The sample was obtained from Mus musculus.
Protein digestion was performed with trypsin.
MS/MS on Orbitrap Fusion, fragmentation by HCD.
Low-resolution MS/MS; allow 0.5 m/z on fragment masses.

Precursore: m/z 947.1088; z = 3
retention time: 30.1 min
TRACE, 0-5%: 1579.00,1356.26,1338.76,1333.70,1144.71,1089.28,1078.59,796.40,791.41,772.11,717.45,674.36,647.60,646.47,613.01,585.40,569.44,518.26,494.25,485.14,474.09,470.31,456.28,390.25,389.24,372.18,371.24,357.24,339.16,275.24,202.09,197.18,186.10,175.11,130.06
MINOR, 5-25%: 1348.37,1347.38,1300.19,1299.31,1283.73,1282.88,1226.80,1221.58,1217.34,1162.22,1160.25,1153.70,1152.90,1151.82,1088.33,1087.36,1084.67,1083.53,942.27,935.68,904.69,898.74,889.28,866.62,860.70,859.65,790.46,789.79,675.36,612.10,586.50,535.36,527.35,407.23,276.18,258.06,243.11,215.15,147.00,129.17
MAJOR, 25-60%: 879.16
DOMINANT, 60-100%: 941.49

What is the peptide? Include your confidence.
EIFMQVEDERRHADQYKEQMEK [0.98]

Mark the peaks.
{"y1": 147.00, "y2": 276.18, "y3": 407.23, "y4": 535.36, "y8": 1083.53, "y18++": 1160.25, "y20++": 1299.31, "y20+++": 866.62, "b2": 243.11, "b3": 390.25, "b11++": 717.45, "b14++": 879.16, "b18++": 1152.90, "b19++": 1217.34, "b20++": 1282.88, "b21++": 1347.38, "y1-H2O": 129.17, "y2-H2O": 258.06, "y3-H2O": 389.24, "y4-NH3": 518.26, "b3-H2O": 372.18, "a2": 215.15, "y13++ or b7-H2O": 859.65, "y17-H2O++ or y17-NH3++": 1087.36, "precursor-H2O+++": 941.49, "y8 M+1": 1084.67}

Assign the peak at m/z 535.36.
You are looking at y4 at m/z 535.36, which corresponds to the last 4 residues (QMEK), charge 1+.

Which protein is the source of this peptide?
Myosin-10 (Myh10, Q61879), residues 1853 to 1874.